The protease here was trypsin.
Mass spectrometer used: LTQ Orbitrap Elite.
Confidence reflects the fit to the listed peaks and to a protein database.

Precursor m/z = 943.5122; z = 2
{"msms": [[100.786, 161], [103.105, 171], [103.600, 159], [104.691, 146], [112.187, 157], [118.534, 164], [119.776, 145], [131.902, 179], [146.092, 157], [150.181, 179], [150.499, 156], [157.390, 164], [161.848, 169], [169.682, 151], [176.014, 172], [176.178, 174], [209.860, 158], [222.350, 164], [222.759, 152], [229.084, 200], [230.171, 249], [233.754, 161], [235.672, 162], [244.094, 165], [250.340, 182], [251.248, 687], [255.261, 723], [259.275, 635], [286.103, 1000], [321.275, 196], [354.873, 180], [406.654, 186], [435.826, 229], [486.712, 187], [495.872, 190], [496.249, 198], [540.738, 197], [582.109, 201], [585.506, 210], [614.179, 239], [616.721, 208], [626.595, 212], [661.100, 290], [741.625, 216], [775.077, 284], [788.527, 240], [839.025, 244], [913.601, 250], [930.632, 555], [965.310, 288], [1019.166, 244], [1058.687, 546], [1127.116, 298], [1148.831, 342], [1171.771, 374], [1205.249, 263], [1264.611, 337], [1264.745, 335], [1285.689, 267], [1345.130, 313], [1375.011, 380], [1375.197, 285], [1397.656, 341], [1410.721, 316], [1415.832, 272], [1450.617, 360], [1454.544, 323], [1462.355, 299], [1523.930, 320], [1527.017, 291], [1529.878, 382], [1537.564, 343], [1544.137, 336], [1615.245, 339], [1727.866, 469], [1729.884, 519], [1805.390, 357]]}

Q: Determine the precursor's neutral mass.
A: 1885.010 Da, i.e. (m/z − 1.00728) × 2.

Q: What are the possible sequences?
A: (ac)-ADGANEDLQTAILK(tmt)R
Probability correct: 0.99
Other candidates: none close

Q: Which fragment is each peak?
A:
229.084,b2
230.171,intact tag
286.103,b3
913.601,y6-NH3
930.632,y6
1058.687,y7
1171.771,y8
1415.832,y10
1529.878,y11

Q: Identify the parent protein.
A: Uncharacterized protein (MGAL_10B022156, A0A8B6FD77), residues 2 to 16.

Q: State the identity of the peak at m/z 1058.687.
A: Identity of m/z 1058.687: y7 - the last 7 residues (QTAILKR), charge 1+.